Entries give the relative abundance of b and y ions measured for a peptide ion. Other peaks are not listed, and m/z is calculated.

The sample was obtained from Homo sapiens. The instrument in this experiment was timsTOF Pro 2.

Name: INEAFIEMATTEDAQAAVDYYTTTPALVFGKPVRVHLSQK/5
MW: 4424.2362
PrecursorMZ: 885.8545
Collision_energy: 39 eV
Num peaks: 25
357.177 500 b3
428.214 495 b4
575.282 636 b5
688.366 981 b6
698.415 345 y12^2
747.949 581 y13^2
804.491 622 y14^2
817.409 436 b7
888.536 999 y16^2
939.060 291 y17^2
948.450 409 b8
989.583 895 y18^2
1019.487 363 b9
1040.107 944 y19^2
1063.637 45 y9
1120.534 195 b10
1121.639 826 y20^2
1203.171 804 y21^2
1221.582 549 b11
1248.754 127 y11
1260.684 549 y22^2
1310.218 672 y23^2
1345.737 477 y24^2
1381.255 354 y25^2
1536.689 41 b14

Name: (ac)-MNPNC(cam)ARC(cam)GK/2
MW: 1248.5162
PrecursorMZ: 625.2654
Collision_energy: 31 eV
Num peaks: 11
288.101 712 b2
364.165 377 y3
520.266 347 y4
591.303 461 y5
751.334 329 y6
865.377 419 y7
886.366 174 b7
962.430 999 y8
1046.396 407 b8
1076.472 269 y9
1103.418 293 b9

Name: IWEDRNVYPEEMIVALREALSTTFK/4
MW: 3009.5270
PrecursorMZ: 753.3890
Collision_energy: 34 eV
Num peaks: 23
300.171 307 b2
457.230 481 b7^2
538.762 350 b8^2
544.240 191 b4
583.309 182 y5
587.288 226 b9^2
618.851 162 y11^2
651.809 374 b10^2
668.385 371 y12^2
700.341 263 b5
716.331 275 b11^2
724.927 220 y13^2
767.430 58 y7
790.447 206 y14^2
814.384 348 b6
838.393 209 b13^2
854.969 226 y15^2
913.453 501 b7
919.490 319 y16^2
968.016 999 y17^2
1049.548 284 y18^2
1076.516 292 b8
1431.654 180 b11

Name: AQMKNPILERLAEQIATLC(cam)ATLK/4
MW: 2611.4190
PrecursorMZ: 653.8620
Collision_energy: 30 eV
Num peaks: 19
331.143 475 b3
361.245 859 y3
432.282 469 y4
573.281 487 b5
591.327 280 b10^2
592.312 634 y5
647.869 737 b11^2
683.387 500 b12^2
705.396 676 y6
747.909 493 b13^2
783.418 451 b7
806.444 548 y7
811.938 634 b14^2
858.969 798 y15^2
868.480 761 b15^2
877.481 999 y8
896.502 305 b8
915.511 670 y16^2
990.565 835 y9

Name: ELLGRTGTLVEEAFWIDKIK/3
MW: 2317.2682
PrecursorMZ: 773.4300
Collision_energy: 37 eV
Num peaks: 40
243.134 455 b2
260.197 475 y2
388.292 598 y3
401.745 294 y6^2
414.732 793 b8^2
475.279 446 y7^2
503.319 446 y4
510.797 470 y8^2
520.809 759 b10^2
575.319 465 y9^2
585.330 157 b11^2
616.403 304 y5
639.840 407 y10^2
649.851 607 b12^2
670.388 563 b6
685.370 607 b13^2
689.374 333 y11^2
727.410 255 b7
745.916 563 y12^2
758.904 593 b14^2
796.440 309 y13^2
802.482 999 y6
828.457 495 b8
875.475 118 y15^2
908.486 720 b16^2
941.541 245 b9
949.551 500 y7
953.525 744 y16^2
965.999 573 b17^2
1020.588 299 y8
1038.578 416 y18^2
1040.610 113 b10
1086.589 392 b19^2
1095.120 504 y19^2
1149.630 284 y9
1169.652 152 b11
1278.673 118 y10
1298.695 411 b12
1369.732 279 b13
1516.801 279 b14

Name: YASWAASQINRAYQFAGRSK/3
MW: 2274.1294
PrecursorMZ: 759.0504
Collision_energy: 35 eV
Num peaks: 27
235.108 664 b2
322.140 651 b3
397.219 276 y7^2
447.267 393 y4
508.219 289 b4
579.256 312 b5
592.320 520 y10^2
624.810 904 b11^2
649.342 524 y11^2
650.293 212 b6
660.328 560 b12^2
665.373 416 y6
737.325 118 b7
741.860 366 b13^2
769.913 534 y13^2
793.432 294 y7
805.889 298 b14^2
813.429 863 y14^2
848.948 619 y15^2
865.384 470 b8
884.466 552 y16^2
956.495 154 y8
977.506 357 y17^2
978.468 534 b9
1021.022 560 y18^2
1021.503 524 b18^2
1056.540 999 y19^2

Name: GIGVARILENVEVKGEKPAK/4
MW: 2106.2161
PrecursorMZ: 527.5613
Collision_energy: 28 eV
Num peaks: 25
228.134 494 b3
315.203 411 y3
379.232 572 y7^2
428.766 624 y8^2
443.298 317 y4
493.287 416 y9^2
542.822 624 y10^2
554.341 593 b6
561.835 567 b11^2
572.340 463 y5
599.843 999 y11^2
629.362 656 y6
664.364 681 y12^2
667.425 416 b7
720.906 572 y13^2
757.457 599 y7
777.448 427 y14^2
855.499 364 y15^2
856.525 677 y8
897.018 531 b17^2
909.552 448 b9
985.568 312 y9
1023.595 338 b10
1084.636 47 y10
1198.679 323 y11

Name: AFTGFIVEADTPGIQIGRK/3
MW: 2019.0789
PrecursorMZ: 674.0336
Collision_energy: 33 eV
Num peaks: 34
219.113 260 b2
301.193 231 y5^2
320.160 351 b3
360.235 234 y3
377.182 209 b4
434.772 715 y8^2
473.319 294 y4
485.296 351 y9^2
524.250 51 b5
542.809 313 y10^2
578.328 515 y11^2
601.378 356 y5
637.334 152 b6
642.849 999 y12^2
692.383 703 y13^2
714.462 195 y6
736.403 154 b7
748.925 759 y14^2
771.484 414 y7
822.459 380 y15^2
850.970 491 y16^2
865.445 315 b8
868.536 720 y8
901.494 859 y17^2
936.483 58 b9
937.494 265 b18^2
969.584 440 y9
975.028 260 y18^2
1084.611 310 y10
1155.648 176 y11
1284.691 299 y12
1383.759 116 y13
1419.715 253 b14
1496.843 123 y14